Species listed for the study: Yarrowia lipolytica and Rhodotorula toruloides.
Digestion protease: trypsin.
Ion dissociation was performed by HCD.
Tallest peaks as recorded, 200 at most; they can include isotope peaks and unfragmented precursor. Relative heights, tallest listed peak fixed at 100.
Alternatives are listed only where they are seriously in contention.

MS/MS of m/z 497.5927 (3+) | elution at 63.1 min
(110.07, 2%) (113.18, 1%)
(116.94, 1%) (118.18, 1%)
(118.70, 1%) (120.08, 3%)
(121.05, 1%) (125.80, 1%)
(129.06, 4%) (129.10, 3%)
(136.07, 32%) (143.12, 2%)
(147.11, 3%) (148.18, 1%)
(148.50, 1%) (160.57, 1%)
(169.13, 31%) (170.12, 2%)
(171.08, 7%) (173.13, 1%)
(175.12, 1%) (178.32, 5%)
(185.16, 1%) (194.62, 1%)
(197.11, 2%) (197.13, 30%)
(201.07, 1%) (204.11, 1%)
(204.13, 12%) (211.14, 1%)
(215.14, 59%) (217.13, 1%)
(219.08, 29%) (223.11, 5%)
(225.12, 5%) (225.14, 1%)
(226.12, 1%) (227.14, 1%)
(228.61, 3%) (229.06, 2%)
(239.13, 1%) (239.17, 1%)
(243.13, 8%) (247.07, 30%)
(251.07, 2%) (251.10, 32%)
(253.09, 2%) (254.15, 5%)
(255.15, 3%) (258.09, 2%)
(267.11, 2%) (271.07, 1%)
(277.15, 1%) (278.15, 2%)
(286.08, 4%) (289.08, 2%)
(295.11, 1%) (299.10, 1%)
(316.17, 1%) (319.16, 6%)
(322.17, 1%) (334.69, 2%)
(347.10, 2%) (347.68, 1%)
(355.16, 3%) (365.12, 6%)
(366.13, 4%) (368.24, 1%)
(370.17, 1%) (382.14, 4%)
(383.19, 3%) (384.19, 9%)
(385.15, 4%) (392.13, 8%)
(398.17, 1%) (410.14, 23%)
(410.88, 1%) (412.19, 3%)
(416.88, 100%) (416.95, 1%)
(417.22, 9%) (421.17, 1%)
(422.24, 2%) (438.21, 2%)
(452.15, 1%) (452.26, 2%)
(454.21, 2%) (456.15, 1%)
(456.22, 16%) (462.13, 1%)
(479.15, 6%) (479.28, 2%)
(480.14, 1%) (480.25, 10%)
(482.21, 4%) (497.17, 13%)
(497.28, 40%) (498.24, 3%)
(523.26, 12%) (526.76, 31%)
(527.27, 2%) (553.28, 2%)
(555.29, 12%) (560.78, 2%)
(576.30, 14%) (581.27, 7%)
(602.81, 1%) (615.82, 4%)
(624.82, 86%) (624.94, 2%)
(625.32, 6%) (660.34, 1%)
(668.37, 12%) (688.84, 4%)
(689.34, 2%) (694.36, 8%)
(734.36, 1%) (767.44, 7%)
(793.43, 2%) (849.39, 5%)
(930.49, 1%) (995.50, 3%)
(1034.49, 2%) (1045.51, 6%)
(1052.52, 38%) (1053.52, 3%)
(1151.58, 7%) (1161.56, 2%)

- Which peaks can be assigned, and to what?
  y1: 147.11
y2: 204.13
y3: 319.16
y4: 456.22
y4^2+: 228.61
y5: 555.29
y5^2+: 278.15
y6: 668.37
y6^2+: 334.69
y7: 767.44
y8: 995.50
y9: 1052.52
y9^2+: 526.76
y10: 1151.58
y10^2+: 576.30
y11^2+: 624.82
y11^3+: 416.88
b2: 243.13
y1-H2O: 129.10
y4-H2O: 438.21
y11-H2O^2+: 615.82
b2-H2O: 225.12
b3-H2O: 322.17
a2: 215.14
PVG internal: 254.15
VGC(+125.05) internal: 385.15
PVGC(+125.05) internal: 482.21
PVGC(+125.05)V internal: 581.27
PVGC(+125.05)VL internal: 694.36
H immonium: 110.07
y11^3+ 13C: 417.22
y9^2+ 13C: 527.27
y11^2+ 13C: 625.32
y9 13C: 1053.52

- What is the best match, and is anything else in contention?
  EIPVGC(+125.05)VLVHDGK
Certainty: high, 99%